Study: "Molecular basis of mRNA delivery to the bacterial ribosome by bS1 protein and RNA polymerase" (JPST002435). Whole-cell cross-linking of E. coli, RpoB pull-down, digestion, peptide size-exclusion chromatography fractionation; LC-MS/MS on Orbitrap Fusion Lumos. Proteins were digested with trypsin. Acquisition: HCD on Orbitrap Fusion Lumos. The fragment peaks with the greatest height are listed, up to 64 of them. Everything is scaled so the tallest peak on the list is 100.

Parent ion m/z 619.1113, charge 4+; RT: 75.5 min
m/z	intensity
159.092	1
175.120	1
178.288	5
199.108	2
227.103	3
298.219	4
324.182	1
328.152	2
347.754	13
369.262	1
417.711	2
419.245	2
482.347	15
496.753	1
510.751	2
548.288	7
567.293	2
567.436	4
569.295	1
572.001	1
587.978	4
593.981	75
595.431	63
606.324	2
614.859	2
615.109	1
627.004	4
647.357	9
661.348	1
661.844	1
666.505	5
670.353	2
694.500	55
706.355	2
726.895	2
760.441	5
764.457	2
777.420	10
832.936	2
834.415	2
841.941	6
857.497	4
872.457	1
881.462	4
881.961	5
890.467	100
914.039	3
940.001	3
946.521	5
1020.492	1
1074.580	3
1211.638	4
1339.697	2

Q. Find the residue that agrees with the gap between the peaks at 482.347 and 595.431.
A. The difference is 113.084, which corresponds to leucine or isoleucine (L/I), residue mass 113.084.

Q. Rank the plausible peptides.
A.
1. RVLIIVPETLQHQWLVEMLR: secure, 99%

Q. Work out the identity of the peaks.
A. 159.092: imm. W | 175.120: y1 | 199.108: internal PE-CO | 227.103: internal PE | 298.219: b5(2+) | 324.182: y5(2+) | 328.152: internal PET | 347.754: b6(2+) | 369.262: b3 | 419.245: y3 | 482.347: b4 | 548.288: y4 | 567.436: a5 | 569.295: internal PETLQ | 572.001: b14(3+) | 593.981: y14(3+) | 595.431: b5 | 606.324: y9(2+) | 614.859: precursor-NH3(4+) | 615.109: precursor-NH3(4+) isotope | 627.004: y15(3+) | 647.357: y5 | 661.348: y10-H2O(2+) | 661.844: y10-NH3(2+) | 666.505: a6 | 670.353: y10(2+) | 694.500: b6 | 706.355: internal PETLQH | 726.895: y11(2+) | 760.441: y6 | 764.457: b13(2+) | 777.420: y12(2+) | 832.936: y13-H2O(2+) | 841.941: y13(2+) | 857.497: b14(2+) | 881.462: y14-H2O(2+) | 881.961: y14-NH3(2+) | 890.467: y14(2+) | 914.039: b15(2+) | 940.001: y15(2+) | 946.521: y7 | 1074.580: y8 | 1211.638: y9 | 1339.697: y10